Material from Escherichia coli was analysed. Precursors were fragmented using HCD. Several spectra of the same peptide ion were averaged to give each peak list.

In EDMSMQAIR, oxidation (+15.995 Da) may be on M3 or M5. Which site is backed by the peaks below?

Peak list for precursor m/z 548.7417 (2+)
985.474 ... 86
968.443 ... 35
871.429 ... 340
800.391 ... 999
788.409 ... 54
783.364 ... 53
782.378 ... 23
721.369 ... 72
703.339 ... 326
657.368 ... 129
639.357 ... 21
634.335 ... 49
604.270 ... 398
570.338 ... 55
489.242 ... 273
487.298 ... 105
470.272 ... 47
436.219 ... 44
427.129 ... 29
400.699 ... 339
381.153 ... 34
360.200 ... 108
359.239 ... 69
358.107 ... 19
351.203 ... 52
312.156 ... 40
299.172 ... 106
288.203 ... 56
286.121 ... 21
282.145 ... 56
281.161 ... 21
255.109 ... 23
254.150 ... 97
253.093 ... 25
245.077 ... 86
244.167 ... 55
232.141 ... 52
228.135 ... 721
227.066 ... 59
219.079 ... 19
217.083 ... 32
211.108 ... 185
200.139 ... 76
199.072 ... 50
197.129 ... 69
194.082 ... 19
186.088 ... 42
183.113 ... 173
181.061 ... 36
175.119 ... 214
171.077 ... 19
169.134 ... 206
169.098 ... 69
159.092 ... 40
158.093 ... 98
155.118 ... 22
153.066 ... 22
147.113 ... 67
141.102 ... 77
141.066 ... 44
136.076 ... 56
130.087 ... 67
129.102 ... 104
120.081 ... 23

Supporting ion data: y5+ at 634.335 and y6+ at 721.369. Fit: M5, not M3. The modification is located at M5, i.e. EDMSM(ox)QAIR.

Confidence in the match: very strong
Annotated peaks: [(175.12, "y1+"), (288.20, "y2+"), (359.24, "y3+"), (487.30, "y4+"), (634.34, "y5+"), (721.37, "y6+"), (245.08, "b2+"), (158.09, "y1-NH3+"), (470.27, "y4-NH3+"), (570.34, "y5-CH4SO+"), (657.37, "y6-CH4SO+"), (788.41, "y7-CH4SO+"), (227.07, "b2-H2O+"), (358.11, "b3-H2O+"), (217.08, "a2+")]